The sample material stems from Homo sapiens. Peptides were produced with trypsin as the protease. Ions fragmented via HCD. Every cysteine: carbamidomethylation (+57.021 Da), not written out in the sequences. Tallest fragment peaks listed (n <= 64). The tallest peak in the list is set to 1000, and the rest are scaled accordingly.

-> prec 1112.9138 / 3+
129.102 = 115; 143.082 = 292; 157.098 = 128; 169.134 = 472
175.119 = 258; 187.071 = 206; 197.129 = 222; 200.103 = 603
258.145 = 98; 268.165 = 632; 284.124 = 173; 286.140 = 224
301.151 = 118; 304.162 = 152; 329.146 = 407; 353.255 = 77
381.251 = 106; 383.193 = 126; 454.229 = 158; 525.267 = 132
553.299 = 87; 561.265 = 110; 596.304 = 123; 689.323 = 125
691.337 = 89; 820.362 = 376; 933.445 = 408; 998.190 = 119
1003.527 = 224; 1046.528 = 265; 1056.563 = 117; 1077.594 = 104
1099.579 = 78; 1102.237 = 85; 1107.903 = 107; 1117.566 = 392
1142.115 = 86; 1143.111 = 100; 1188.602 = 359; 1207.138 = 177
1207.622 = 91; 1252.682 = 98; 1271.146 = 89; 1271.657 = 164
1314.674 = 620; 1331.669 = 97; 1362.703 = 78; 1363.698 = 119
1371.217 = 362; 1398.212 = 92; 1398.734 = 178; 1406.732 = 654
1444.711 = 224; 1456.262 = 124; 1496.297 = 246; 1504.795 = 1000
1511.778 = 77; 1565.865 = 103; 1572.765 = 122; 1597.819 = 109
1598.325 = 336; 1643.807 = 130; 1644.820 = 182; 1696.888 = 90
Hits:
#1 [Carbamyl]-VGEPVALSEEERLKLAQQQAALLMQQEER	99%
Formula: C141H238N42O49S
Calculated mass: 3335.7144 Da
Precursor mass error: +1.6 ppm
Explained intensity: 77%
Organism: Homo sapiens
Measured neutral mass: 3335.720 Da
Stretches of unproven order: S8-E10, R12-L15, Q26-E27
Ion assignments:
| m/z | ion |
|---|---|
| 175.119 | y1 |
| 304.162 | y2 |
| 561.265 | y4 |
| 689.323 | y5 |
| 820.362 | y6 |
| 933.445 | y7 |
| 1046.528 | y8 |
| 1117.566 | y9 |
| 1188.602 | y10 |
| 1444.711 | y12 |
| 1572.765 | y13 |
| 1643.807 | y14 |
| 1077.594 | y18^2 |
| 1142.115 | y19^2 |
| 1314.674 | y22^2 |
| 1371.217 | y23^2 |
| 1406.732 | y24^2 |
| 1456.262 | y25^2 |
| 1504.795 | y26^2 |
| 1003.527 | y26^3 |
| 1597.819 | y28^2 |
| 143.082 | b1 |
| 200.103 | b2 |
| 329.146 | b3 |
| 525.267 | b5 |
| 596.304 | b6 |
| 1362.703 | y23-NH3^2 |
| 1398.212 | y24-NH3^2 |
| 301.151 | a3 |
| 169.134 | int(PV-CO) |
| 187.071 | int(GE) |
| 197.129 | int(PV) |
| 268.165 | int(PVA) |
| 284.124 | int(GEP) |
| 381.251 | int(PVAL) |
| 383.193 | int(GEPV) |
| 1598.325 | y28^2+i |
| 1644.820 | y14+i |